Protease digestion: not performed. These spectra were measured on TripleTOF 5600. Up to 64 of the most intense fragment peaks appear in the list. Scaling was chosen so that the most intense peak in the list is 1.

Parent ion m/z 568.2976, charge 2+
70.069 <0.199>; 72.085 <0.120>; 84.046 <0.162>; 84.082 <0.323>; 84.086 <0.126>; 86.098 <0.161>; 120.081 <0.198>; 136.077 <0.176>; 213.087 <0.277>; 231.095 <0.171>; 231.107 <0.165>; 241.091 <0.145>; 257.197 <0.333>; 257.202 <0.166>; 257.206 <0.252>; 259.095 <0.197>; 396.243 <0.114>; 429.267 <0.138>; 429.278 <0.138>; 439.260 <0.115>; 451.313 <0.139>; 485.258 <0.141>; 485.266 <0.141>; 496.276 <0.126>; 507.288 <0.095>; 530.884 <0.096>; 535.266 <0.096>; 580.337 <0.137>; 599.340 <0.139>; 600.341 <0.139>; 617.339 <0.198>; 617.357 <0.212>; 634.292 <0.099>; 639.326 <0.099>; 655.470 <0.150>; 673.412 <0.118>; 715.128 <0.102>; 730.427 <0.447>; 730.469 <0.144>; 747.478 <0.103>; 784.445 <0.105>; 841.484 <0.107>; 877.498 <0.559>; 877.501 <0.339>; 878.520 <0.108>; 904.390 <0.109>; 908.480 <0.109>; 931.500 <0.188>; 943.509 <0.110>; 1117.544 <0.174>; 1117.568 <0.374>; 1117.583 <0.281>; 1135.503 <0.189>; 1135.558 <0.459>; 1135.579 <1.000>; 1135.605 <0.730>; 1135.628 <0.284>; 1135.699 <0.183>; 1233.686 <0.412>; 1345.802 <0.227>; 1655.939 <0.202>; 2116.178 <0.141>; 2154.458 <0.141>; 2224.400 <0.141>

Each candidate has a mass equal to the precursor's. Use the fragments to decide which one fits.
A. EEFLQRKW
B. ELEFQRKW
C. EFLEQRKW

Final answer: A, EEFLQRKW.

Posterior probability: 95%
What each peak is: 84.046 imm. E-H2O | 84.082 imm. K-NH3 | 86.098 imm. L/I | 120.081 imm. F | 231.095 a2+ | 259.095 b2+ | 439.260 y6++ | 599.340 y4-H2O+ | 617.357 y4+ | 730.427 y5+ | 877.501 y6+ | 931.500 b7+